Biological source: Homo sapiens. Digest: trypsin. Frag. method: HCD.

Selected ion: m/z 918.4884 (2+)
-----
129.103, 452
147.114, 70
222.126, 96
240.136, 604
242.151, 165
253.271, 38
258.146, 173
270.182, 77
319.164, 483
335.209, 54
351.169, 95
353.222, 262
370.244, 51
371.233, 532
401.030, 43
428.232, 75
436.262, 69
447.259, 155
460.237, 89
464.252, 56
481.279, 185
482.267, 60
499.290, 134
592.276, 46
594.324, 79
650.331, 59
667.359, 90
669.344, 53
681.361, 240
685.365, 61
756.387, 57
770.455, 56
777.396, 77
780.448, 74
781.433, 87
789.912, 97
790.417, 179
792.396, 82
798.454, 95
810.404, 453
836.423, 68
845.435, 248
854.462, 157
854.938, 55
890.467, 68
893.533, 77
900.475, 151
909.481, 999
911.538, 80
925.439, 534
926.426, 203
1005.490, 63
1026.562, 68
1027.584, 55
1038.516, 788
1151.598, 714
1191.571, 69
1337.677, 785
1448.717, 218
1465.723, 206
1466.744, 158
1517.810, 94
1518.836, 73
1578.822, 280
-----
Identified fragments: 909.48 is p-H2O++, 1038.52 is y9+, 1337.68 is y11+, 1151.60 is y10+, 240.14 is b2-H2O+, 925.44 is y8+, 371.23 is b3+, 319.16 is y3+, 810.40 is y7+, 129.10 is y1-H2O+, 1578.82 is y13+, 353.22 is b3-H2O+, 845.44 is b14++, 681.36 is y6+, 1448.72 is y12-NH3+, 1465.72 is y12+, 481.28 is b4-H2O+, 790.42 is y13++ isotope, 258.15 is b2+, 242.15 is int(LQ), 447.26 is y4+, 499.29 is b4+, 789.91 is y13++, 798.45 is b6+, 1517.81 is b12+, 667.36 is b5-H2O+, 781.43 is b6-NH3+, 792.40 is y7-H2O+, 911.54 is b7+, 594.32 is y5+, 893.53 is b7-H2O+, 428.23 is int(LQW), 780.45 is b6-H2O+, 147.11 is y1+, 1026.56 is b8+, 836.42 is b14-H2O++, 685.37 is b5+, 482.27 is b4-NH3+, 770.46 is a6+, 669.34 is y11++, 370.24 is int(KLQ)
Top candidate: EKLQWLLDESFKGDK, probability 99%
Modifications: none | Theoretical neutral mass: 1834.9465 Da | Explained intensity: 84% | Organism: Homo sapiens | Precursor neutral mass: 1834.962 Da